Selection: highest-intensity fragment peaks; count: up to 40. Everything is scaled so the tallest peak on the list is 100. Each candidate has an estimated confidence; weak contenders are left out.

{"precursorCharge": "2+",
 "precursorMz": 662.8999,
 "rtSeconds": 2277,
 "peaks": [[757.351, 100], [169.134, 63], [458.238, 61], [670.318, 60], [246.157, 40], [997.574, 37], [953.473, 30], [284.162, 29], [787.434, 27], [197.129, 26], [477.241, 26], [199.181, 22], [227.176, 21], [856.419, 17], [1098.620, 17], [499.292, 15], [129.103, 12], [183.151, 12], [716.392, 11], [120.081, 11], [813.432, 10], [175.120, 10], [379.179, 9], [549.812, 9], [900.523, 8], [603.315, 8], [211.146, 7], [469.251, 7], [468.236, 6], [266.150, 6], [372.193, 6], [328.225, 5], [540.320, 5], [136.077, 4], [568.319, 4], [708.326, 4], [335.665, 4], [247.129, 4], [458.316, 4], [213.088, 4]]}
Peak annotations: 175.12 (y1) | 603.32 (y5) | 716.39 (y6) | 787.43 (y7) | 900.52 (y8) | 997.57 (y9) | 499.29 (y9++) | 1098.62 (y10) | 549.81 (y10++) | 227.18 (b2) | 328.23 (b3) | 199.18 (a2)
ID: LITPIAIEEGLR - 99%
PTMs: none
Formula: C60H105N15O18
Monoisotopic mass: 1323.7762 Da
Share of listed intensity explained: 25%
Bond coverage: 7 of 11

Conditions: Species: Desulfofundulus sp. TPOSR. Conditions of this sample: strain: TPOSR (DSM 110707); genome: GCF_011393055.1; material: cells; treatment: lactate (20 mM) as electron donor; time: mid-exponential phase. Digestion was done with trypsin. Fragmentation by HCD; spectra measured on Orbitrap Exploris 480.